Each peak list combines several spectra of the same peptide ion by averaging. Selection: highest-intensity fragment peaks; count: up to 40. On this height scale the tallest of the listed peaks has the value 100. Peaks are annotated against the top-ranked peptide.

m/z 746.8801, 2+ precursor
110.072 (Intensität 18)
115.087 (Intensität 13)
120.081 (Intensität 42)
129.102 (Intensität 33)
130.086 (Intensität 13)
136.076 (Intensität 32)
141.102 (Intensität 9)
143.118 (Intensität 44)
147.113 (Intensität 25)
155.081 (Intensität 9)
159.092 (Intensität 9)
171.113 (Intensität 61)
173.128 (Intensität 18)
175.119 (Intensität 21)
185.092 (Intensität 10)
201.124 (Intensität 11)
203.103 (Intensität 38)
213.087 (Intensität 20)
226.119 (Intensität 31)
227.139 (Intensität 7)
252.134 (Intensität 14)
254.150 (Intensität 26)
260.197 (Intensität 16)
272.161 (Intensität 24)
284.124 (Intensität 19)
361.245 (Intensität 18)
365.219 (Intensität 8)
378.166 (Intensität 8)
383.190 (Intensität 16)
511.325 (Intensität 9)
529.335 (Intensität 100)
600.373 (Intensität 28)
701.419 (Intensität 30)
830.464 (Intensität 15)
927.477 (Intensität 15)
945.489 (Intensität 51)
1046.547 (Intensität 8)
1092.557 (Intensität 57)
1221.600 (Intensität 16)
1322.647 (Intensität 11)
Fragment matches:
y1 +K	147.113
y2 +L	260.197
y3 +T	361.245
y5 +PA	529.335
y6 +A	600.373
y7 +T	701.419
y8 +E	830.464
y9 +S(+27.99)	945.489
y10 +F	1092.557
y11 +E	1221.600
y12 +T	1322.647
b2 +VA	171.113
b3 +T	272.161
y1-H2O	129.102
y1-NH3	130.086
y5-H2O	511.325
y9-H2O	927.477
b3-H2O	254.150
b4-H2O	383.190
a2	143.118
internal-TEF	378.166
immonium F	120.081
Peptide: VATEFS(+27.99)ETAPATLK
ID confidence: secure, 99%
Theoretical neutral mass: 1491.7457 Da
Backbone bonds with an ion: 11 of 13
Source protein: Phosphoglycerate kinase (pgk, P0A799)
Location: 259-272
Species: Escherichia coli
Order taken from the database: V1-A2, P10-A11

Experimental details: The biological material was derived from Escherichia coli. Peptide fragmentation: HCD.